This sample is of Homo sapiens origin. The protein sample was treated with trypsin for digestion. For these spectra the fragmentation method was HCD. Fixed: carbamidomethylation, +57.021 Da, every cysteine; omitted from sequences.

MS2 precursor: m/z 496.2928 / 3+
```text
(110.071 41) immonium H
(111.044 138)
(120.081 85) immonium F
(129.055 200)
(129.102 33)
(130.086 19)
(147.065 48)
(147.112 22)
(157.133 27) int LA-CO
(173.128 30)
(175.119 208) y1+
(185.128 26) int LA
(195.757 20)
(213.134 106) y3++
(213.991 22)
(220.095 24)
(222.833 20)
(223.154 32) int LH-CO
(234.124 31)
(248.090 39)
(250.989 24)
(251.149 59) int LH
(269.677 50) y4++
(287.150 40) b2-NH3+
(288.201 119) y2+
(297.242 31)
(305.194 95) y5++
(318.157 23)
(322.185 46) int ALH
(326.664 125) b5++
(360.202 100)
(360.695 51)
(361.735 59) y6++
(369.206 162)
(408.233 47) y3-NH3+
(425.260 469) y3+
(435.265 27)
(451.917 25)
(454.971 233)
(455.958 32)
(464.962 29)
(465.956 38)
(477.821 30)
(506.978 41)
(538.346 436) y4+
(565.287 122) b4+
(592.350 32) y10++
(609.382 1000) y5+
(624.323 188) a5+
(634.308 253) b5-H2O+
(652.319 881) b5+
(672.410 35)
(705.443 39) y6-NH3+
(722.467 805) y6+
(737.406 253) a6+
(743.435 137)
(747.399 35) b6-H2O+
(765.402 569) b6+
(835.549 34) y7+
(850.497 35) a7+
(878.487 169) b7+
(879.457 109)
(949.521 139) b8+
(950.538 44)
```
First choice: FRFNSILALHLR
Assignment confidence: 99%
Elemental formula: C70H111N21O15
Calculated mass: 1485.8569 Da
Backbone bonds with an ion: 9 of 11
Taxon: Homo sapiens
Measured neutral mass: 1485.857 Da